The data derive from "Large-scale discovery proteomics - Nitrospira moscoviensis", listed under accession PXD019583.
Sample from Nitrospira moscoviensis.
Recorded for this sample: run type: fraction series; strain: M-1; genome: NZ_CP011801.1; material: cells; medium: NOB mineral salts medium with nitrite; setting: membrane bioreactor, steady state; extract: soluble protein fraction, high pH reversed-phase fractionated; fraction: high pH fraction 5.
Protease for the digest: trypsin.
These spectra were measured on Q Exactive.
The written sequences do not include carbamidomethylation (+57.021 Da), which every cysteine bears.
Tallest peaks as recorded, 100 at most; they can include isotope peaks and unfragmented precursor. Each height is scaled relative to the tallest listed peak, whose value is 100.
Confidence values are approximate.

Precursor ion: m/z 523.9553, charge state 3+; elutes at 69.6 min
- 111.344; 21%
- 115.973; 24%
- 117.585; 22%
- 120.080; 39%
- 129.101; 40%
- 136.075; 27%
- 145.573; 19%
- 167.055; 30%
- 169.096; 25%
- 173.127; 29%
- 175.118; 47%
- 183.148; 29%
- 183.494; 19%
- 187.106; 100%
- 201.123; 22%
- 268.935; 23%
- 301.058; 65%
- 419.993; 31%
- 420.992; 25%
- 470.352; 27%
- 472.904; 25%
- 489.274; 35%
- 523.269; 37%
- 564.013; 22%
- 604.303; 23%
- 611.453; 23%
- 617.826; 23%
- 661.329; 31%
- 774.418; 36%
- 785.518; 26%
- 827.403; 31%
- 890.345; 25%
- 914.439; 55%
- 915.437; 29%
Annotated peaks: 175.118 is y1, 489.274 is y5, 604.303 is y6, 661.329 is y7, 774.418 is y8
Likeliest peptide: GSVQTILPLGDGSGLR (probable)
Calculated monoisotopic mass: 1568.8522 Da; Error: -5.2 ppm; Share of listed intensity explained: 16%; Bond coverage: 5 of 15; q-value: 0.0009; Protein match: Carboxy-terminal-processing protease (ctpA, A0A0K2GG72); Position in protein: 322-337; Taxon: Nitrospira moscoviensis; Precursor neutral mass: 1568.844 Da; Residues whose order the peaks leave open: G1-P8, G12-L15